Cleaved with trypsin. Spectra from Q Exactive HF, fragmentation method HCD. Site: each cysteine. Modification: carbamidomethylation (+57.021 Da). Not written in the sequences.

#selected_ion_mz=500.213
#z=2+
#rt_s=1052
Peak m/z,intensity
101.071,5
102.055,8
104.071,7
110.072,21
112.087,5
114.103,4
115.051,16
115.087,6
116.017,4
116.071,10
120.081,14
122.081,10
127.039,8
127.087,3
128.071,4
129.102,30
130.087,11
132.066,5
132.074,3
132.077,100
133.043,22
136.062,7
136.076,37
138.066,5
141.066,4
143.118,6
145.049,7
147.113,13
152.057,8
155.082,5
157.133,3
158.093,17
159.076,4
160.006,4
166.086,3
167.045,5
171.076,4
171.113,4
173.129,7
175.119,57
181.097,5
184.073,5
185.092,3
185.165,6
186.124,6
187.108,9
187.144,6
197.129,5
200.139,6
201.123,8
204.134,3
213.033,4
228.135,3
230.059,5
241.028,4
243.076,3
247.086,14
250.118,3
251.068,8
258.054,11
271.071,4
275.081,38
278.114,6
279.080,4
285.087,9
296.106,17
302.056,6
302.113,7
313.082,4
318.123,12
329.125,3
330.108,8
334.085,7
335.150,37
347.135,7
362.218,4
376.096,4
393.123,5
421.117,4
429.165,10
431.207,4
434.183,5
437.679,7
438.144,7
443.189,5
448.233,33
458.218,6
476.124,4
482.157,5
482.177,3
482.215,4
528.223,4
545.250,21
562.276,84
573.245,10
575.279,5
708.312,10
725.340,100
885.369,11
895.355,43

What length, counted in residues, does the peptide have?
Number of residues: 7.

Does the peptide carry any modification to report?
No.

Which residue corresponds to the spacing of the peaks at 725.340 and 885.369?
Measured gap 160.029 versus residue mass 160.031: a match to cysteine (C) with carbamidomethylation.

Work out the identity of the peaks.
y1 +R at 175.12, y2 +C at 335.15, y3 +L at 448.23, y4 +N at 562.28, y5 +Y at 725.34, y6 +C at 885.37, y6++ at 443.19, b2 +NC at 275.08, b3 +Y at 438.14, y1-NH3 at 158.09, y2-NH3 at 318.12, y3-NH3 at 431.21, y4-NH3 at 545.25, y5-NH3 at 708.31, b2-NH3 at 258.05, b3-NH3 at 421.12, a2 at 247.09, int NL-CO at 200.14, int NL at 228.14, int YN-CO at 250.12, int YN at 278.11, imm R-NH3 at 112.09, imm C(cam) at 133.04, imm Y at 136.08

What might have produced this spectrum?
NCYNLCR 99%

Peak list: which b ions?
b2 and b3.

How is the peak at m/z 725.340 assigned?
m/z 725.340 is identified as y5, representing the last 5 residues (YNLCR), charge 1+.

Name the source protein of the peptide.
Purothionin A-1 (THI1.3, P01543, Triticum aestivum), residues 38 to 44 (shared; other genes: 9).